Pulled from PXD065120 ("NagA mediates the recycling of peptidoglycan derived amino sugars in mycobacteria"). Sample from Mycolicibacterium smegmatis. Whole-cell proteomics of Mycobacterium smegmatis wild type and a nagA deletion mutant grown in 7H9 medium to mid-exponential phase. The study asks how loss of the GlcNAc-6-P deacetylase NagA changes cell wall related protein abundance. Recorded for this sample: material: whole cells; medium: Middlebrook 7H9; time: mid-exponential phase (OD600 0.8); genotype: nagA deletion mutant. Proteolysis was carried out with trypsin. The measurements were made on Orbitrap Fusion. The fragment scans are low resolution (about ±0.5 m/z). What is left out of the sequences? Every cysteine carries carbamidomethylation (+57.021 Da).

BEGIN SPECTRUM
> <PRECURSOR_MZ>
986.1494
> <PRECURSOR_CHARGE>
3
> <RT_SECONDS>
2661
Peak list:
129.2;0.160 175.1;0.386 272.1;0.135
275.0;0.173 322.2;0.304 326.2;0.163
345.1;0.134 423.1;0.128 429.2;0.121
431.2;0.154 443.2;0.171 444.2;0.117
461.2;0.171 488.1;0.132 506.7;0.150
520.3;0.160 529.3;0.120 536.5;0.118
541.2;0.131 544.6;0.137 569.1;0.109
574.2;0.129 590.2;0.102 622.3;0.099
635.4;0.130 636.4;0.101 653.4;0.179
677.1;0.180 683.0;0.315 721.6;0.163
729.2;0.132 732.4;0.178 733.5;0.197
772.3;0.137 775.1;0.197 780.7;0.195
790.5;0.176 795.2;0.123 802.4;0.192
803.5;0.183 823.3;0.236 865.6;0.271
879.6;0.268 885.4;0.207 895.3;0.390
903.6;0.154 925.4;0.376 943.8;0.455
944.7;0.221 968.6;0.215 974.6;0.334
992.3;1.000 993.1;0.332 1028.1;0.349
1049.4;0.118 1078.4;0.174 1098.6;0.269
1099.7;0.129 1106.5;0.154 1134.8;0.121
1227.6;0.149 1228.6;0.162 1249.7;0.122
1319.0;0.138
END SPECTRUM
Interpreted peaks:
m/z 175.1: y1 +R
m/z 1098.6: y9
m/z 1227.6: y10 +E
m/z 732.4: y12²⁺ +VH
m/z 895.3: y15²⁺ +PVE
m/z 943.8: y16²⁺ +P
m/z 992.3: y17²⁺ +P
m/z 1078.4: y19²⁺ +TA
m/z 1134.8: y20²⁺ +L
m/z 1249.7: y22²⁺ +DD
m/z 322.2: b3 +IAH
m/z 574.2: b5 +HD
m/z 345.1: b6²⁺ +D
m/z 802.4: b7 +L
m/z 903.6: b8 +T
m/z 974.6: b9 +A
m/z 536.5: b10²⁺ +P
m/z 683.0: b13²⁺ +PPV
m/z 865.6: b16²⁺ +EVH
m/z 272.1: y2-H2O
m/z 885.4: b8-H2O
m/z 1099.7: y9+i
Proposed peptide: IAHHDDLTAPPPVEVHEHTEGVVWDR
Confidence: almost certain, 99%
PTMs: none; Mass error: +0.0 ppm; Bond coverage: 14 of 25; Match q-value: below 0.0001; From protein: Ribonuclease Z (rnz, A0R0Z8); Location: 116-141; Observed mass: 2955.426 Da